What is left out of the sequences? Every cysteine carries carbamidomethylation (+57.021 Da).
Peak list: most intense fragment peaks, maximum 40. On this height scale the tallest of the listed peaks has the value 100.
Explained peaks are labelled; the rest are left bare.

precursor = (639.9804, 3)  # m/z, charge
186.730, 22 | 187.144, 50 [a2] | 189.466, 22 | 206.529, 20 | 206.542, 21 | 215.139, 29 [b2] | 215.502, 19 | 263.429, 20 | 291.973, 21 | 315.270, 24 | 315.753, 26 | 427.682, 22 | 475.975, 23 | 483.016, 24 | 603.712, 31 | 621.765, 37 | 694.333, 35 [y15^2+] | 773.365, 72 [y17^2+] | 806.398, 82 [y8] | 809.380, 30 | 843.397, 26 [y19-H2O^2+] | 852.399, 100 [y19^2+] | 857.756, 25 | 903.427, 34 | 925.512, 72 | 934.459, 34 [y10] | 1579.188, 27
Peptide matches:
  LTSAGTGATSHGAPTTSSGTR - high, 90%
Modified residues: none; Chemical formula: C76H128N26O32; Bond coverage: 5 of 20; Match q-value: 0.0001; Order taken from the database: L1-T2, S3-A4, G5-T6, G7-H11, G12-A13, P14-R21

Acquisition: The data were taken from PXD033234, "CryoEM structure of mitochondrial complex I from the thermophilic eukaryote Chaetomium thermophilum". In terms of species, the sample is from Thermochaetoides thermophila. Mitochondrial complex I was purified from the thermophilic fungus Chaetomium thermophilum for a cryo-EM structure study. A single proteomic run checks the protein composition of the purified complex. Experimental condition: material: purified mitochondrial complex I. Proteins were cut into peptides with trypsin. Instrument = Orbitrap Fusion Lumos; fragmentation = HCD.